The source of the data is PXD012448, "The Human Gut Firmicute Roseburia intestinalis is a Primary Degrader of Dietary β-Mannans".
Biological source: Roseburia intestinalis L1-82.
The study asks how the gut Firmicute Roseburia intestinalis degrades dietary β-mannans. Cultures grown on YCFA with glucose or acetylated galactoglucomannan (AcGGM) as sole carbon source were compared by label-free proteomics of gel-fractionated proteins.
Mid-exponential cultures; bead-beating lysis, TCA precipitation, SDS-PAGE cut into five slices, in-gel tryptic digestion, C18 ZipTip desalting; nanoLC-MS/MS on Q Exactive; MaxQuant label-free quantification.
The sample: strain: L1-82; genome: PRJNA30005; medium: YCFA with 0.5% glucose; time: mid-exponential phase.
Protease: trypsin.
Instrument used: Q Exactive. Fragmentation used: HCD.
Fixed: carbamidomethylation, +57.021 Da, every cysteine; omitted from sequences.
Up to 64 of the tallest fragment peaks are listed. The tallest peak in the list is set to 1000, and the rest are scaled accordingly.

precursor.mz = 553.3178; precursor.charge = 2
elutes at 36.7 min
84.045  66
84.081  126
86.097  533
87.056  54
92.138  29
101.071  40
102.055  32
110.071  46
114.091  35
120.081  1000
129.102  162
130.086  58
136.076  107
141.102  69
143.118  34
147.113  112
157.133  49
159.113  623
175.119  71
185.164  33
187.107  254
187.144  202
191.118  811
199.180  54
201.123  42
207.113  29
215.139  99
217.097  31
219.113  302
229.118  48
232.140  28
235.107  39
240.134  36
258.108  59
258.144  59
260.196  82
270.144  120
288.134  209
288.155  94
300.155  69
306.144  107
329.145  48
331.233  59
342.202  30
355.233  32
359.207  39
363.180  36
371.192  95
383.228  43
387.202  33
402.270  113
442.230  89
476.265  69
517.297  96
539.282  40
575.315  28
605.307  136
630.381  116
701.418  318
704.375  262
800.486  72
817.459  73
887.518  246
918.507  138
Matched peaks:
* 147.113 = y1
* 260.196 = y2
* 331.233 = y3
* 402.270 = y4
* 517.297 = y5
* 630.381 = y6
* 701.418 = y7
* 800.486 = y8
* 887.518 = y9
* 219.113 = b2
* 306.144 = b3
* 129.102 = y1-H2O
* 130.086 = y1-NH3
* 288.134 = b3-H2O
* 387.202 = b4-H2O
* 191.118 = a2
* 159.113 = int(SV-CO)
* 187.107 = int(SV)
* 201.123 = int(ID-CO)
* 207.113 = int(FS-CO)
* 217.097 = int(FS-H2O)
* 229.118 = int(ID)
* 235.107 = int(FS)
* 240.134 = int(SVA-H2O)
* 258.108 = int(DAA)
* 258.144 = int(SVA)
* 300.155 = int(AID)
* 371.192 = int(AIDA)
* 84.081 = immonium K-NH3
* 86.097 = immonium L/I
* 120.081 = immonium F
ID: AFSVAIDAALK - 0.99
Modified residues: none; Monoisotopic mass: 1104.6179 Da; Cleavages seen: 9 of 10; Measured neutral mass: 1104.621 Da; Order not shown by the fragments: A1-F2